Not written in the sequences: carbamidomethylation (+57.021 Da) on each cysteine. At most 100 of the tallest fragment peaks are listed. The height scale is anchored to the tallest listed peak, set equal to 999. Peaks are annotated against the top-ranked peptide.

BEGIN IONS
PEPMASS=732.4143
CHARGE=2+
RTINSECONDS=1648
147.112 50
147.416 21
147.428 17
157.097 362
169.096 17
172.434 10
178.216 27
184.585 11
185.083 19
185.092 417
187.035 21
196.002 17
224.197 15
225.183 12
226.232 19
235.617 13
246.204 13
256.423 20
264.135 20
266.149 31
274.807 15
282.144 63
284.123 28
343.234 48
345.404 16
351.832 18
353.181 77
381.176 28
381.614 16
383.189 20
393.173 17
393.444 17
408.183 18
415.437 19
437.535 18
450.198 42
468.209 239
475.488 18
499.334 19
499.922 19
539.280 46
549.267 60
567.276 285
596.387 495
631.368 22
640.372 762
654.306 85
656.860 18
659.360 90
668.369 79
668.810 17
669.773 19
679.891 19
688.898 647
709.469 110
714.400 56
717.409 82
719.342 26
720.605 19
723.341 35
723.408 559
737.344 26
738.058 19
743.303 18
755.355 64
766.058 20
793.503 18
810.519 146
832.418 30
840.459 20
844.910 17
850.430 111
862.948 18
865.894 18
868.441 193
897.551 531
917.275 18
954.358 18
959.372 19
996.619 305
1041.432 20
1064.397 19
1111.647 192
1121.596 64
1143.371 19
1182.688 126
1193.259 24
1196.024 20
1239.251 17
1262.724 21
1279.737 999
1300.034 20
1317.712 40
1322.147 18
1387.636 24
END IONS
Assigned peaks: {"147.112": "y1 +K", "343.234": "y3 +PV", "499.334": "y4 +R", "596.387": "y5 +P", "709.469": "y6 +L", "810.519": "y7 +T", "897.551": "y8 +S", "996.619": "y9 +V", "1111.647": "y10 +D", "1182.688": "y11 +A", "1279.737": "y12 +P", "640.372": "y12²⁺", "688.898": "y13²⁺ +P", "185.092": "b2 +SP", "282.144": "b3 +P", "353.181": "b4 +A", "468.209": "b5 +D", "567.276": "b6 +V", "654.306": "b7 +S", "755.355": "b8 +T", "868.441": "b9 +L", "1121.596": "b11 +PR", "1317.712": "b13 +PV", "659.360": "b13²⁺", "631.368": "y12-H2O²⁺", "679.891": "y13-H2O²⁺", "264.135": "b3-H2O", "450.198": "b5-H2O", "549.267": "b6-H2O", "737.344": "b8-H2O", "850.430": "b9-H2O", "157.097": "a2", "539.280": "a6", "723.408": "prec-H2O²⁺", "169.096": "internal PA", "266.149": "internal PPA", "284.123": "internal PAD", "381.176": "internal PPAD", "383.189": "internal PADV"}
Possible peptides:
- SPPADVSTLPRPVK, confident, 99%
Modified residues: none
Molecular formula: C65H110N18O20
Monoisotopic mass: 1462.8144 Da
Error: -0.2 ppm
Matched intensity: 86%
Backbone bonds with an ion: 12 of 13

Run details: The sample: run type: standard. For these spectra the fragmentation method was HCD. Origin: chemical peptide synthesis.